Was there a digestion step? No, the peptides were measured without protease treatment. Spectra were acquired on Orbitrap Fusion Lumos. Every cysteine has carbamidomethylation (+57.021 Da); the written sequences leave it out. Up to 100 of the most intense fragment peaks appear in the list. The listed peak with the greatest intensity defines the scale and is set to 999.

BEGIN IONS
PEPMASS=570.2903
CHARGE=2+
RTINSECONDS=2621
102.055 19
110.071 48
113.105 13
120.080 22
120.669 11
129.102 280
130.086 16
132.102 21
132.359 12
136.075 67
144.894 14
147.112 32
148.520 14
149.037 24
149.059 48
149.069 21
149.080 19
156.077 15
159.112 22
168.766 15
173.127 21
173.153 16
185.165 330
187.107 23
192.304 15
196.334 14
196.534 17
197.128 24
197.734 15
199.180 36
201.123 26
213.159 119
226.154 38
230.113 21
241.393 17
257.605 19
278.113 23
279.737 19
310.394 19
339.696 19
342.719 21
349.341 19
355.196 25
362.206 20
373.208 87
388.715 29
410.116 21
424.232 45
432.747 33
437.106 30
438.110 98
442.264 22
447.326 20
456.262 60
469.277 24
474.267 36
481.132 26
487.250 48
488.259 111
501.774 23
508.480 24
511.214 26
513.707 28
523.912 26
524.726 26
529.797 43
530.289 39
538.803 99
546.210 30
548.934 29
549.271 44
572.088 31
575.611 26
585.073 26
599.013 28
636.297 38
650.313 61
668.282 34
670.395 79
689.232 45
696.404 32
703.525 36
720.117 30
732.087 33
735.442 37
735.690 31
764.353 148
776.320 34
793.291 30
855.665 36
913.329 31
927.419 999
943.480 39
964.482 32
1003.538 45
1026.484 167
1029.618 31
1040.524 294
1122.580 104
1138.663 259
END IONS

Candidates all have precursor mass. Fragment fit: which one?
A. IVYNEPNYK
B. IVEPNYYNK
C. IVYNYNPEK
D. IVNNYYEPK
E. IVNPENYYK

Option C.

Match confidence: confident
Annotation: y7 = 927.419 | a2 = 185.165 | y1-H2O = 129.102 | y8 = 1026.484 | y6 = 764.353 | b2 = 213.159 | y3 = 373.208 | imm Y = 136.075 | y5 = 650.313 | y4 = 487.250 | b5-NH3 = 636.297 | y1 = 147.112 | y3-H2O = 355.196 | imm E = 102.055 | y1-NH3 = 130.086